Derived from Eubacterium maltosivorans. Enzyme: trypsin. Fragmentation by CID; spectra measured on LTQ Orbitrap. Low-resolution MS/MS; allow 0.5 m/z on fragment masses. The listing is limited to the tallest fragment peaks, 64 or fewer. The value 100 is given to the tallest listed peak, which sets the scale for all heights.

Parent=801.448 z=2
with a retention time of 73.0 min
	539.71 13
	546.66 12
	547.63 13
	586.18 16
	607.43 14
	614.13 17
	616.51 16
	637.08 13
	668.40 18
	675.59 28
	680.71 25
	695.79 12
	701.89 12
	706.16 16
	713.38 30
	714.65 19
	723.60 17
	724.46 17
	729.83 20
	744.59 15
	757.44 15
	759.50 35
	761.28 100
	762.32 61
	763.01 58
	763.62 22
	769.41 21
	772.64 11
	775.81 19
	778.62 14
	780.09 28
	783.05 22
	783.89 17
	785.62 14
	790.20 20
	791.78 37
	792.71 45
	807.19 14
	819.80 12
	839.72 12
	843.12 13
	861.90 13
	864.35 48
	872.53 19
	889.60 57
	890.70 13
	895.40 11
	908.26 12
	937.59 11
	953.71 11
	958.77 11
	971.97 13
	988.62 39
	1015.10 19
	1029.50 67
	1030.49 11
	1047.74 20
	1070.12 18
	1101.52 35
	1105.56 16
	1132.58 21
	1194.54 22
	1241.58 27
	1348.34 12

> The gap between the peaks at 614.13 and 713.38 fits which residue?
Delta = 99.25; match: valine (V) (residue mass 99.07).

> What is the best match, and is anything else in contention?
#1 LEEELVKPIYNVR | high, 99%

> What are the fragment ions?
761.28,y6
889.60,y7
988.62,y8
1101.52,y9
614.13,b5
713.38,b6
872.53,y7-NH3
792.71,prec-H2O++
762.32,y6 13C
890.70,y7 13C

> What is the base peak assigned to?
It is y6 at m/z 761.28: the last 6 residues (PIYNVR), charge 1+.

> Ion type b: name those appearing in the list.
b5 and b6.

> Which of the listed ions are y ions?
y6, y7, y8 and y9.